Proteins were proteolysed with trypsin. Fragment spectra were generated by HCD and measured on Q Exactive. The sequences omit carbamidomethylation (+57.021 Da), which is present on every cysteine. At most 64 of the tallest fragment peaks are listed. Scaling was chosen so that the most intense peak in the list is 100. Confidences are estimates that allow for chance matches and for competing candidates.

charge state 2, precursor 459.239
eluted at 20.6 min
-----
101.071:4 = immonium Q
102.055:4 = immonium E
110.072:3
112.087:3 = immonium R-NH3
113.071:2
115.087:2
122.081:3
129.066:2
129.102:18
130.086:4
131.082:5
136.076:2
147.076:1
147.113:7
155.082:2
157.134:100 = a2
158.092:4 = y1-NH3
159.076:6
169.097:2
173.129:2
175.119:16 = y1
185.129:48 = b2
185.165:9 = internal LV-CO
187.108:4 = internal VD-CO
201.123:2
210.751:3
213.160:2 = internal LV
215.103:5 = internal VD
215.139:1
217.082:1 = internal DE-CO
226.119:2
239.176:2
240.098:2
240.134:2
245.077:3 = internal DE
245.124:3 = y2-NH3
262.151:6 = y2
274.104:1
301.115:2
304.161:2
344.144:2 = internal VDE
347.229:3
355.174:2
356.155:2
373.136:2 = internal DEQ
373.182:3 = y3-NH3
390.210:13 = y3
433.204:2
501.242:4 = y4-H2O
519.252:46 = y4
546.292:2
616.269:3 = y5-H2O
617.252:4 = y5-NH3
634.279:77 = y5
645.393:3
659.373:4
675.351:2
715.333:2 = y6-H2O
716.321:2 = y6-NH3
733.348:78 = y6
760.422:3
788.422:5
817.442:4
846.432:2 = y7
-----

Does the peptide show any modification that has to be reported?
The answer is no.

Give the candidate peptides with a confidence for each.
ALVDEQSR, 99%